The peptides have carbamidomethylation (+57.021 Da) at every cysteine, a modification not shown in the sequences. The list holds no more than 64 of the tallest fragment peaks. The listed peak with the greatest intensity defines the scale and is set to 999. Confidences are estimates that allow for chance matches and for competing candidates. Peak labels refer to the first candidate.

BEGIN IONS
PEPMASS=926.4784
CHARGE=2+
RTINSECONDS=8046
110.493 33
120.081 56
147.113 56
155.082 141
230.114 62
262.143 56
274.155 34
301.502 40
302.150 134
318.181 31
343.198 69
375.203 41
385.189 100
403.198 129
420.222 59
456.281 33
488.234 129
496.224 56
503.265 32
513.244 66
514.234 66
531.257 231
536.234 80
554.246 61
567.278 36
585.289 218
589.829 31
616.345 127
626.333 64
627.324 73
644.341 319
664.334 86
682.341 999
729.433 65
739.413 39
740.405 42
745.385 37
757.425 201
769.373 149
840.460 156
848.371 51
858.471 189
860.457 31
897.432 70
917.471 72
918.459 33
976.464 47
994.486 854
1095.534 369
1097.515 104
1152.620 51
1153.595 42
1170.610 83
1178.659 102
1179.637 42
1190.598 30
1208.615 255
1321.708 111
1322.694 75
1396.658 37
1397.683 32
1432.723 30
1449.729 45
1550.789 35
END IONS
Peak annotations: y1 = 147.113; y2 = 262.143; y4 = 488.234; y5 = 585.289; y6 = 682.341; y7 = 769.373; y9 = 897.432; y10 = 994.486; y11 = 1095.534; y12 = 1208.615; y13 = 1321.708; b2 = 155.082; b3 = 302.150; b4 = 403.198; b5 = 531.257; b6 = 644.341; b7 = 757.425; b8 = 858.471; b12 = 1170.610; y5-H2O = 567.278; y6-H2O = 664.334; y12-H2O = 1190.598; y14-NH3 = 1432.723; b4-H2O = 385.189; b5-H2O = 513.244; b5-NH3 = 514.234; b6-H2O = 626.333; b7-H2O = 739.413; b7-NH3 = 740.405; b8-H2O = 840.460; b12-NH3 = 1153.595; a3 = 274.155; a4 = 375.203; a5 = 503.265; a6 = 616.345; a7 = 729.433; parent-H2O^2 = 917.471; internal-TQ = 230.114; internal-TQL = 343.198; internal-TQLL = 456.281; internal-PPPED = 536.234; F immonium = 120.081
Candidate: PGFTQLLTPGASPPPEDK (confidence 99%)
PTMs: none; Theoretical neutral mass: 1850.9414 Da; Matched intensity: 85%; Protein: ADF-H domain-containing protein (LOC107056280, A0A8V0XU93); Location: 614-631; Order taken from the database: P1-G2, G10-A11, P15-E16

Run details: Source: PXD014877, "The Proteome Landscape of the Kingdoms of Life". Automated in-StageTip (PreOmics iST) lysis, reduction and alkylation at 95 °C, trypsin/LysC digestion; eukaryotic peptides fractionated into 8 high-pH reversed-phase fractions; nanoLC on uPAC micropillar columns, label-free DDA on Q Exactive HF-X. Conditions of this sample: organism: Gallus gallus; fraction: high-pH fraction 7. For digestion, trypsin was used. The fragmentation method was HCD.